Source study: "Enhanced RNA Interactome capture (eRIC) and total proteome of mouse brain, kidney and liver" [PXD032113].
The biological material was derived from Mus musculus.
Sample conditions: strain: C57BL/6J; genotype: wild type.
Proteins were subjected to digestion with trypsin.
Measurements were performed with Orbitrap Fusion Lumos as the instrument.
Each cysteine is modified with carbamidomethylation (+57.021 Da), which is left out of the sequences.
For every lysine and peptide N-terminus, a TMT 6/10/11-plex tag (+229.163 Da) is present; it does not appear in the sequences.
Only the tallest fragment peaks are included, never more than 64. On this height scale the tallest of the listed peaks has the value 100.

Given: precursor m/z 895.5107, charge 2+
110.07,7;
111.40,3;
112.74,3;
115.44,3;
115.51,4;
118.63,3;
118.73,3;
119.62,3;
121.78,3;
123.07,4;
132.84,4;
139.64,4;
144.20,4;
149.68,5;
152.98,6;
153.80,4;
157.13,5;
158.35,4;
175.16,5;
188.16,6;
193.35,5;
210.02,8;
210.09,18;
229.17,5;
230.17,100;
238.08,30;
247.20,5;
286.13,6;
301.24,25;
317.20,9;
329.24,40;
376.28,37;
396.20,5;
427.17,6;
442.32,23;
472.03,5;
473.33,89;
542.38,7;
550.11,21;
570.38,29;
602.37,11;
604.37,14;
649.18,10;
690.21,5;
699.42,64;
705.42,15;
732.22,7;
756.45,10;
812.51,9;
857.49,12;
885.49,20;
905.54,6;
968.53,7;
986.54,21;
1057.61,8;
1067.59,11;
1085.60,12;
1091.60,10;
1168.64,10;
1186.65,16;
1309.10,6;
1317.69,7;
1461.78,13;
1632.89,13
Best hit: VLQEGETVTMPK
Confidence: 99%
Competing matches: none in contention
Elemental formula: C73[13C]8H138N16[15N]2O24S
Calculated mass: 1789.0061 Da
Precursor error: +0.4 ppm
Matched intensity: 69%
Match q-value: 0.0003
Organism: Mus musculus
Neutral mass: 1789.007 Da
Order taken from the database: none
Ions assigned: 230.17 -> tag ion, 301.24 -> a1, 329.24 -> b1, 376.28 -> y1, 442.32 -> b2, 473.33 -> y2, 542.38 -> a3, 570.38 -> b3, 604.37 -> y3, 699.42 -> b4, 705.42 -> y4, 756.45 -> b5, 857.49 -> a6, 885.49 -> b6, 905.54 -> y6, 968.53 -> b7-H2O, 986.54 -> b7, 1057.61 -> a8, 1067.59 -> b8-H2O, 1085.60 -> b8, 1091.60 -> y8, 1168.64 -> b9-H2O, 1186.65 -> b9, 1317.69 -> b10, 1461.78 -> y11